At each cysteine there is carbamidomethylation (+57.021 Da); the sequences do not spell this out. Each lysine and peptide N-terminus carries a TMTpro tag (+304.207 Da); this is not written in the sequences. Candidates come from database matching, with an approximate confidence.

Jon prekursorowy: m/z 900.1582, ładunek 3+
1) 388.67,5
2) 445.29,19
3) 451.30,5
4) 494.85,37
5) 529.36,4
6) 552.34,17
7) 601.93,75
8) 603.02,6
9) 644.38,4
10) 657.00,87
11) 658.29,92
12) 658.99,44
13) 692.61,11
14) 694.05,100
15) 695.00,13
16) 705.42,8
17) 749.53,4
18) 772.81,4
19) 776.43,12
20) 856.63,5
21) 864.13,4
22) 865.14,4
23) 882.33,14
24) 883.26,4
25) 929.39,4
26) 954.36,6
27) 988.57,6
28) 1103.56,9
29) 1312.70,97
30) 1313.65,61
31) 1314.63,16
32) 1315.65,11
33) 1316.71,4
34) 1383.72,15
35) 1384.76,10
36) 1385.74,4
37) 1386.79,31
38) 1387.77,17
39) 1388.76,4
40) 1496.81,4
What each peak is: 694.05 [b(11)^2+] | 1312.70 [y(12)] | 658.29 [b(10)^2+] | 657.00 [y(12)^2+] | 601.93 [b(9)^2+] | 1313.65 [y(12) 13C] | 494.85 [b(7)^2+] | 1386.79 [b(11)] | 445.29 [b(6)^2+] | 1387.77 [b(11) 13C] | 552.34 [b(8)^2+] | 1383.72 [y(13)] | 776.43 [b(5)] | 692.61 [y(13)^2+] | 1384.76 [y(13) 13C] | 1103.56 [b(8)] | 705.42 [b(4)] | 988.57 [b(7)] | 856.63 [y(8)] | 388.67 [b(5)^2+] | 529.36 [y(5)] | 1496.81 [y(14)] | 644.38 [y(6)]
Proposed peptides:
  DDAVALVDVIAPPDFVLDSPIGR | 0.90
Mods: only the fixed ones
Elemental formula: C116[13C]7H197N27[15N]2O38
Calculated monoisotopic mass: 2697.4550 Da
Species: Homo sapiens
Measured neutral mass: 2697.453 Da
Order taken from the database: D1-V4, P12-F15, V16-L17, S19-R23

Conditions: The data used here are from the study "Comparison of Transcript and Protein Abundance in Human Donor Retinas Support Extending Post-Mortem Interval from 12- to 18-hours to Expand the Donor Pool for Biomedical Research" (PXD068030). Sample species: Homo sapiens. Experimental condition: material: retina (macular punch inferior to fovea); mixed in multiplex: post-mortem interval 12 h and 18 h, 7 donors; fraction: high pH fraction 25% acetonitrile. Cleavage enzyme: trypsin. These are CID spectra acquired on Orbitrap Eclipse. Fragment m/z values are accurate only to about 0.5.